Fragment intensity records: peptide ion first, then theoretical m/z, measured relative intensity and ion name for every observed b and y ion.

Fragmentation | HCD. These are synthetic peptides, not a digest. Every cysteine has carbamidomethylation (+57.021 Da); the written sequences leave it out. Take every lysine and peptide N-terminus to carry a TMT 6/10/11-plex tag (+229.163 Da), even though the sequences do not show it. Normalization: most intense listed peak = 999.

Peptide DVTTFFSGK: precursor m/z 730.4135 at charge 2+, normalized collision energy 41
345.197 999 b1
376.276 130 y1
433.297 200 y2
444.266 290 b2
520.329 240 y3
545.313 240 b3
558.319 10 y8²⁺
646.361 210 b4
667.398 160 y4
793.429 120 b5
814.466 90 y5
915.514 60 y6
940.498 50 b6
1016.561 50 y7
1027.530 20 b7
1115.630 30 y8

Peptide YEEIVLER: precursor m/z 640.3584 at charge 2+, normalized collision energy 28
175.119 999 y1
304.162 40 y2
393.234 180 b1
417.246 40 y3
516.314 40 y4
522.276 170 b2
629.398 210 y5
651.319 340 b3
758.441 130 y6
764.403 310 b4
863.471 390 b5
887.483 130 y7
976.555 170 b6
1105.598 250 b7

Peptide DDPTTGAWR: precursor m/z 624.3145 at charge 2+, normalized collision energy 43
175.119 609 y1
345.197 380 b1
361.198 40 y2
460.224 979 b2
489.257 70 y4
658.325 50 b4
691.352 30 y6
759.372 50 b5
788.405 999 y7
816.394 180 b6
887.431 100 b7
903.432 70 y8

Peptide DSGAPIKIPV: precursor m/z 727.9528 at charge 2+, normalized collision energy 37
215.139 110 y2
345.197 110 b1
432.229 40 b2
489.251 60 b3
560.288 210 b4
564.345 999 b7²⁺
620.887 649 b8²⁺
657.341 30 b5
669.413 10 b9²⁺
685.481 30 y4
770.425 60 b6
895.618 50 y6
1110.708 10 y9
1127.682 20 b7
1240.767 10 b8

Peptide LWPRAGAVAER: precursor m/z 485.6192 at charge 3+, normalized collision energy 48
175.119 999 y1
304.162 60 y2
343.254 999 b1
375.199 170 y3
391.747 70 b4²⁺
415.236 20 y8²⁺
427.266 10 b5²⁺
455.777 70 b6²⁺
463.762 80 y9²⁺
474.267 120 y4
491.295 180 b7²⁺
529.334 509 b2
540.829 50 b8²⁺
545.304 80 y5
556.802 40 y10²⁺
602.326 230 y6
626.386 10 b3
640.869 10 b10²⁺
673.363 300 y7
981.583 20 b7

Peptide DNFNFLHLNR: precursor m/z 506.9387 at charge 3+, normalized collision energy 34
175.119 100 y1
270.156 430 y4²⁺
289.162 120 y2
326.698 90 y5²⁺
345.197 60 b1
400.232 40 y6²⁺
402.246 410 y3
459.240 400 b2
530.788 10 y8²⁺
539.305 999 y4
559.285 60 b7²⁺
587.809 20 y9²⁺
606.308 320 b3
615.827 10 b8²⁺
652.389 300 y5
672.849 10 b9²⁺
720.351 649 b4
799.457 130 y6
867.420 340 b5
913.500 40 y7
980.504 120 b6

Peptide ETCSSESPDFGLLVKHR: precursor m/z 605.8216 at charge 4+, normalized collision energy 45
175.119 999 y1
312.178 90 y2
335.222 20 y3²⁺
359.213 390 b1
384.756 40 y4²⁺
441.298 90 y5²⁺
460.260 430 b2
497.840 70 y6²⁺
526.351 270 y7²⁺
599.885 539 y8²⁺
620.291 360 b3
657.398 260 y9²⁺
669.436 120 y3
705.925 240 y10²⁺
707.323 280 b4
749.441 80 y11²⁺
768.504 110 y4
794.355 190 b5
881.588 140 y5
923.398 140 b6
994.672 30 y6
1051.694 130 y7
1198.762 60 y8
1313.789 40 y9

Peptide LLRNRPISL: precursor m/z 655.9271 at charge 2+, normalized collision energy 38
219.134 214 y2
343.254 357 b1
429.271 143 y4
441.795 999 b5²⁺
456.338 214 b2
484.804 71 y8²⁺
490.322 143 b6²⁺
546.864 285 b7²⁺
585.372 143 y5
590.380 428 b8²⁺
612.439 143 b3
699.415 214 y6
726.482 143 b4
882.583 71 b5

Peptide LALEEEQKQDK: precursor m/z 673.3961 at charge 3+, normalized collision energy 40
343.254 755 b1
376.276 999 y1
414.291 569 b2
491.303 256 y2
527.375 372 b3
552.843 128 y5²⁺
617.364 139 y6²⁺
619.361 430 y3
656.418 383 b4
681.885 128 y7²⁺
700.414 81 b8²⁺
746.406 105 y8²⁺
785.461 256 b5
802.948 116 y9²⁺
821.956 197 b10²⁺
838.467 256 y10²⁺
914.503 314 b6
1042.562 174 b7

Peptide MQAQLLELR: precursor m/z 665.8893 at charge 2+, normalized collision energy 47
175.119 949 y1
288.203 769 y2
361.211 460 b1
417.246 60 y3
489.269 719 b2
530.330 60 y4
560.306 549 b3
688.365 999 b4
771.472 30 y6
801.449 290 b5
842.509 70 y7
914.533 60 b6
970.568 40 y8
1043.576 20 b7